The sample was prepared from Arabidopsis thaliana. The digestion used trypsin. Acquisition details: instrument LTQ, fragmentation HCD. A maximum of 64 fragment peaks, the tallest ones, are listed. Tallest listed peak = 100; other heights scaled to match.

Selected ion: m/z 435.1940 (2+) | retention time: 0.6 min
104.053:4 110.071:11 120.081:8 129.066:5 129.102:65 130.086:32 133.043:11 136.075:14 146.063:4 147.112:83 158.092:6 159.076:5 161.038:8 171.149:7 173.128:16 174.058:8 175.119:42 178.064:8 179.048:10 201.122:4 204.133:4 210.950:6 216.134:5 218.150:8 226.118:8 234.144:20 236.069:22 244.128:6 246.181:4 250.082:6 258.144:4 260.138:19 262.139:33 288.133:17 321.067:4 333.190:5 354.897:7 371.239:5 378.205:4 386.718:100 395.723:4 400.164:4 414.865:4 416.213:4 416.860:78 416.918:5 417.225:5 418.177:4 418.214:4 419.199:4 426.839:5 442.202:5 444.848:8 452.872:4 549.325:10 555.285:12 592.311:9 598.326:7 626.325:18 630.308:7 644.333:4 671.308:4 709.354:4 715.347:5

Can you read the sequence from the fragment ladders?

Precursor neutral mass is 868.373 Da (m/z 435.1940, charge state 2+).

y ladder, starting at 19.018 for water plus a proton, read from the C-terminus:
y1 147.112: +128.094 = K
y2 246.181: +99.069 = V
y? 549.325: +303.144 = a mass that would fit M(+15.99) + R
y? 709.354: +160.029 = C(+57.02)
MH+ minus the last y ion: 160.03 = C(+57.02)

These singly charged ions give only part of the sequence: C[+57.0215]C[+57.0215][gap 303.144]VK.

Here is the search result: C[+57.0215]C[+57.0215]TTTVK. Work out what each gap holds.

303.144: TTT, 303.143 by calculation
Total: 868.378 Da calculated, 868.373 Da from the precursor.

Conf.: 90%
Peak assignments: y1 (147.11), y2 (246.18), y5 (549.33), y6 (709.35), b2 (321.07), y1-H2O (129.10), y1-NH3 (130.09), a1 (133.04)